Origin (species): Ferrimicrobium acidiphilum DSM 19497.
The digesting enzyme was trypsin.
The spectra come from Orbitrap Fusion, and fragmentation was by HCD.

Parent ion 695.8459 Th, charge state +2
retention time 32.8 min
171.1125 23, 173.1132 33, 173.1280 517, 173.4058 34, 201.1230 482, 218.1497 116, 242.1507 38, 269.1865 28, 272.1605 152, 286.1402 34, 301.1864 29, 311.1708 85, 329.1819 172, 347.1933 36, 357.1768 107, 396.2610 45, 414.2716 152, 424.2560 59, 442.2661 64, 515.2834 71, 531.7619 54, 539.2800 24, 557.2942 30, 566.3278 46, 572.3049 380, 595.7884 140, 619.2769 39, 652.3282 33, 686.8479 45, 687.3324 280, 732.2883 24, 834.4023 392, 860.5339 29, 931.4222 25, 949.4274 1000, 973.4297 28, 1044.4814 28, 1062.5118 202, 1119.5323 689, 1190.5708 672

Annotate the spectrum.
int GL = 171.1125 | a2+ = 173.1280 | b2+ = 201.1230 | y2+ = 218.1497 | int LAG = 242.1507 | b3+ = 272.1605 | int GLN[Deamidated] = 286.1402 | a4+ = 301.1864 | b4-H2O+ = 311.1708 | b4+ = 329.1819 | y3+ = 347.1933 | int AGLN[Deamidated] = 357.1768 | a5+ = 414.2716 | b5-H2O+ = 424.2560 | b5+ = 442.2661 | y5+ = 515.2834 | y10++ = 531.7619 | b6-H2O+ = 539.2800 | b6+ = 557.2942 | y6+ = 572.3049 | y12++ = 595.7884 | y13++ = 652.3282 | prec-H2O++ = 686.8479 | y7+ = 687.3324 | y8+ = 834.4023 | y9-H2O+ = 931.4222 | y9+ = 949.4274 | y10+ = 1062.5118 | y11+ = 1119.5323 | y12+ = 1190.5708

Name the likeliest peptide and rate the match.
1. SLAGLN[Deamidated]FDGPAQ[Deamidated]AK | 0.99

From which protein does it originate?
Lipoprotein LprG (FEAC_11590, A0A0D8FUR9), residues 217 to 230.

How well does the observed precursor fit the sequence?
Calculation gives m/z 695.8461, hence an error of -0.3 ppm.

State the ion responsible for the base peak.
m/z 949.4274 is due to y9+, that is, the last 9 residues (NFDGPAQAK), charge 1+.